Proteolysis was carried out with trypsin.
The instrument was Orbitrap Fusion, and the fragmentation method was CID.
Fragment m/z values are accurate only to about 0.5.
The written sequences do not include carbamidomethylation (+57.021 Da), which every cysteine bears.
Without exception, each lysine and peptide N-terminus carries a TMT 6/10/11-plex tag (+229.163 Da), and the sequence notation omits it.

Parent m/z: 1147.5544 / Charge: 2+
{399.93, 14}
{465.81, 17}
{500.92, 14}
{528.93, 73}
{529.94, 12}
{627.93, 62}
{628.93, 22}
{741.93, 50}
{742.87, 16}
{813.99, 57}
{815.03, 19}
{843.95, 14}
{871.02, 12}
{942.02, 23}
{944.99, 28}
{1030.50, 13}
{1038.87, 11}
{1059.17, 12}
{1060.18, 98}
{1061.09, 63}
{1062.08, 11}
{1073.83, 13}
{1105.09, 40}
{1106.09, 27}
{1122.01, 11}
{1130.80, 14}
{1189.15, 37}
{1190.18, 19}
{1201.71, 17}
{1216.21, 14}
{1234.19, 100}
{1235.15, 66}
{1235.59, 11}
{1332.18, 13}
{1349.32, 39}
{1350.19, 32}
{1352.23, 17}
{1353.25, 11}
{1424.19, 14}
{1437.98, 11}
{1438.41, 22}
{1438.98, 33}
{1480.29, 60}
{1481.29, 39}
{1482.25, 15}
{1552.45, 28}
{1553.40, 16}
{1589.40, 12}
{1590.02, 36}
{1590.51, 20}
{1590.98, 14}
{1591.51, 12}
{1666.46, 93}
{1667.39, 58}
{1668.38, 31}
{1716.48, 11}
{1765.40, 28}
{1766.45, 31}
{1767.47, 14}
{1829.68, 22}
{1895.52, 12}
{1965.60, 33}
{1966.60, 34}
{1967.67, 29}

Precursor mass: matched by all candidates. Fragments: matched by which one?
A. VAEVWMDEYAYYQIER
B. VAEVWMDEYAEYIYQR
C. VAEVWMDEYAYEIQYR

The answer is B.

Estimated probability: 0.99
Labelled peaks: 399.93: b2, 465.81: y3, 500.92: a3, 528.93: b3, 529.94: b3 13C, 627.93: b4, 628.93: b4 13C, 741.93: y5, 742.87: y5 13C, 813.99: b5, 815.03: b5 13C, 871.02: y6, 942.02: y7, 1060.18: b7, 1061.09: b7 13C, 1105.09: y8, 1106.09: y8 13C, 1189.15: b8, 1190.18: b8 13C, 1216.21: y9-H2O, 1234.19: y9, 1235.15: y9 13C, 1332.18: y10-NH3, 1349.32: y10, 1350.19: y10 13C, 1352.23: b9, 1353.25: b9 13C, 1480.29: y11, 1481.29: y11 13C, 1552.45: b11, 1553.40: b11 13C, 1666.46: y12, 1667.39: y12 13C, 1765.40: y13, 1766.45: y13 13C, 1965.60: y15, 1966.60: y15 13C